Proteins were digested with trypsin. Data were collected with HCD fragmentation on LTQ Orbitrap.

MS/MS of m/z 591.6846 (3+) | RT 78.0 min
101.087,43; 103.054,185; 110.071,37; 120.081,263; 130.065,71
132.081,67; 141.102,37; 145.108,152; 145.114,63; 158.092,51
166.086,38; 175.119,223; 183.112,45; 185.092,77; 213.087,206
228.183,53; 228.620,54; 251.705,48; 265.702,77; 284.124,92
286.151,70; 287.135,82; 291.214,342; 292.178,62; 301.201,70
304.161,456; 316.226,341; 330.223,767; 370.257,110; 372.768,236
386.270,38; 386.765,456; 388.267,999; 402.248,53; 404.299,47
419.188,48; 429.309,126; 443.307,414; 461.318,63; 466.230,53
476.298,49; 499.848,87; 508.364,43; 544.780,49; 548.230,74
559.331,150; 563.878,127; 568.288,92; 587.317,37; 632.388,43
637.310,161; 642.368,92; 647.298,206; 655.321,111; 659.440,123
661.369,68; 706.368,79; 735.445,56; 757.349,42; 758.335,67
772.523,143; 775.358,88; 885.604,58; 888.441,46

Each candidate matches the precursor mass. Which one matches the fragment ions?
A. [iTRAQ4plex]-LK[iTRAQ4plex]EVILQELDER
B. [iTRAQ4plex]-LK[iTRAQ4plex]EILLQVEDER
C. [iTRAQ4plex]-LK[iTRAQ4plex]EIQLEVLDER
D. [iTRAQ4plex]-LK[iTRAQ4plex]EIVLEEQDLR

[iTRAQ4plex]-LK[iTRAQ4plex]EILLQVEDER, labeled B. Tally of matched b and y ions: 7 for A, 17 for B, 9 for C and 6 for D.

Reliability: 99%
Marked peaks: {"145.108": "intact tag", "158.092": "y1-NH3", "175.119": "y1", "265.702": "b2^2", "286.151": "y2-H2O", "287.135": "y2-NH3", "304.161": "y2", "330.223": "b3^2", "386.765": "b4^2", "402.248": "internal-K[iTRAQ4plex]E", "419.188": "y3", "443.307": "b5^2", "499.848": "b6^2", "548.230": "y4", "563.878": "b7^2", "647.298": "y5", "659.440": "b3", "735.445": "b10^2", "757.349": "y6-H2O", "758.335": "y6-NH3", "772.523": "b4", "775.358": "y6", "885.604": "b5", "888.441": "y7"}